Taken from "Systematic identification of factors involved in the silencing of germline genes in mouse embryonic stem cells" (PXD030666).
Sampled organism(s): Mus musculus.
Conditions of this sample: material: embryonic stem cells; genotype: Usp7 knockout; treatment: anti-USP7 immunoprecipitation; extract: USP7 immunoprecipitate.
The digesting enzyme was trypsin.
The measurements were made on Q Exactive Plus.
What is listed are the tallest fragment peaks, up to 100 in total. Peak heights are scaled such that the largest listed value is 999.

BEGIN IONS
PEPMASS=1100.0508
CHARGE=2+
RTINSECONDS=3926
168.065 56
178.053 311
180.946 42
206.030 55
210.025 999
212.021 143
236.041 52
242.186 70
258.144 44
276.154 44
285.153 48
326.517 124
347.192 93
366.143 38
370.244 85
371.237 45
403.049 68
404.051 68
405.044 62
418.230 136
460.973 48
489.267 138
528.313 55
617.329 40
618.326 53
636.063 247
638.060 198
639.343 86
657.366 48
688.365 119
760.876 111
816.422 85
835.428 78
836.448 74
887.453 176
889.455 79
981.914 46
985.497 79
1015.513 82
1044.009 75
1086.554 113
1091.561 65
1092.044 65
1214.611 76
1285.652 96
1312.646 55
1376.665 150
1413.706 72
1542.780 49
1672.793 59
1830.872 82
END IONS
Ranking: {"LKQSAEEQAQAQAQAQAAAEK": "high"}
PTMs: none
Matched intensity: 33%
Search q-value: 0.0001
Protein: Plectin (Plec, Q9QXS1)
Measured neutral mass: 2198.087 Da
Order not shown by the fragments: L1-K2, S4-A5, E20-K21
Peak identities: y2 +EK (276.154), y3 +A (347.192), y4 +A (418.230), y5 +A (489.267), y6 +Q (617.329), y7 +A (688.365), y8 +Q (816.422), y9 +A (887.453), y10 +Q (1015.513), y11 +A (1086.554), y12 +Q (1214.611), y13 +A (1285.652), y14 +Q (1413.706), b2 +LK (242.186), b3 +Q (370.244), b5 +SA (528.313), b6 +E (657.366), b9 +EQA (985.497), b12 +QAQ (1312.646), y2-H2O (258.144), b6-H2O (639.343)